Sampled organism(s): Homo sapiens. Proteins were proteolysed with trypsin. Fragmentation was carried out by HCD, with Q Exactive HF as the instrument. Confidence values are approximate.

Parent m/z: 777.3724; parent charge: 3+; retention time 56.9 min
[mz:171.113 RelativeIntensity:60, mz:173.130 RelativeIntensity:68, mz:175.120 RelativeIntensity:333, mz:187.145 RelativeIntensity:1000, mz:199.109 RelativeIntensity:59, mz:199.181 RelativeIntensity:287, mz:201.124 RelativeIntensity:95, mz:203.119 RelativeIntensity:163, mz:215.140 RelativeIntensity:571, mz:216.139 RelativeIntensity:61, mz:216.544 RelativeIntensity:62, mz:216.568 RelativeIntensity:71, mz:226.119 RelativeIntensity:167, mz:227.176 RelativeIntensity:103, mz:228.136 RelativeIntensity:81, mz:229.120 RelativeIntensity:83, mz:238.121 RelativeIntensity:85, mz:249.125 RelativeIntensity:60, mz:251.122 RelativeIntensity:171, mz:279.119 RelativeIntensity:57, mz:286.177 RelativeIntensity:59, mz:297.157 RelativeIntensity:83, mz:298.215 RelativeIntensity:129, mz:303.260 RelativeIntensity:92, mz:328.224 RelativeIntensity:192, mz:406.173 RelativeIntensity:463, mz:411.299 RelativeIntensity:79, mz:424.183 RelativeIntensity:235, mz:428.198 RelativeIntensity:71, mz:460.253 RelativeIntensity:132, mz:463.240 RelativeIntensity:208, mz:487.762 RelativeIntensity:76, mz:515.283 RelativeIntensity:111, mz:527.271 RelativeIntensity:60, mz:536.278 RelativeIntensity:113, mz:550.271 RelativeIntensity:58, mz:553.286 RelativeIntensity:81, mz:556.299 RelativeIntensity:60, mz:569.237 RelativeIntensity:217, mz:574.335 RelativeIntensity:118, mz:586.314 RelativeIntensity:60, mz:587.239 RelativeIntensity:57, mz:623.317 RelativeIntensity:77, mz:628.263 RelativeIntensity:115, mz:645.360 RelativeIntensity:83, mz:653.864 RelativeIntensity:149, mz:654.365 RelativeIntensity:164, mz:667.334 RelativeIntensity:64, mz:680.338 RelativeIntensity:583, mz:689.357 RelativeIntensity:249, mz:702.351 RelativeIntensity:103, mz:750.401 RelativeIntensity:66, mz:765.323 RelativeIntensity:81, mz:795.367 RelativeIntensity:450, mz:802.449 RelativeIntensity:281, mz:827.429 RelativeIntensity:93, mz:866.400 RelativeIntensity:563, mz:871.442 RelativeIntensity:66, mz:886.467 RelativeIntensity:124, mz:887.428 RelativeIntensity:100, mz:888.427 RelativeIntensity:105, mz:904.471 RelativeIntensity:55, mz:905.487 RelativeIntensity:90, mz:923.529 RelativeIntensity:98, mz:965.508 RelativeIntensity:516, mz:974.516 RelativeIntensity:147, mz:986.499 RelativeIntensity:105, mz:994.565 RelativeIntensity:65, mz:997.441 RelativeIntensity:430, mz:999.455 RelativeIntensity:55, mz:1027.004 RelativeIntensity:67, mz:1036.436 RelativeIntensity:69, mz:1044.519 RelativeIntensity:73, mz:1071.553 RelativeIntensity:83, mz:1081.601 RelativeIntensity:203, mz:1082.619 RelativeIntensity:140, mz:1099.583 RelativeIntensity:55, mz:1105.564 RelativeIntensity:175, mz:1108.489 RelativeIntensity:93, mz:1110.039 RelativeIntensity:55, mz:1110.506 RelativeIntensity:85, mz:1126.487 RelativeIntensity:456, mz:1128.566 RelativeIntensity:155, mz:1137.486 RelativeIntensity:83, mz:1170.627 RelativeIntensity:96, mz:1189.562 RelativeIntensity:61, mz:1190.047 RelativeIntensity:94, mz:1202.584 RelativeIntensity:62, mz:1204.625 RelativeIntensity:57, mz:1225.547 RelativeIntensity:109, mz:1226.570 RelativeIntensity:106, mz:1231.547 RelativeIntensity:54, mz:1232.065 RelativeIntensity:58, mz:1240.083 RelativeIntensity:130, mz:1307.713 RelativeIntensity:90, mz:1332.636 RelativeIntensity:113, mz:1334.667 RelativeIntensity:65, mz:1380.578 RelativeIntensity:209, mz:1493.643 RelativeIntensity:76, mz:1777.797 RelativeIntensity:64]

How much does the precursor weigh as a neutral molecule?
The expression (m/z − 1.00728) × 3 evaluates to 2329.095 Da.

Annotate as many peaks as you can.
175.120 -> y_1 | 226.119 -> internal PGA | 251.122 -> a_2 | 279.119 -> b_2 | 297.157 -> internal PGAA | 428.198 -> internal PGAAM | 460.253 -> y_4 | 463.240 -> b_3 | 487.762 -> b_9^2+ | 550.271 -> b_4 | 553.286 -> b_10^2+ | 623.317 -> y_5 | 667.334 -> b_12^2+ | 680.338 -> y_6 | 795.367 -> y_7 | 866.400 -> y_8 | 974.516 -> b_9 | 997.441 -> y_9 | 1105.564 -> b_10 | 1126.487 -> y_10 | 1204.625 -> b_11 | 1225.547 -> y_11

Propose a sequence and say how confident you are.
* FMK(+56.03)SKPGAAMVEMADGYAVDR	very likely, 90%

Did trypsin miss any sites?
Zero missed sites.

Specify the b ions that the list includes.
b2, b3, b4, b9, b10, b11 and b12.

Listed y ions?
y1, y4, y5, y6, y7, y8, y9, y10 and y11.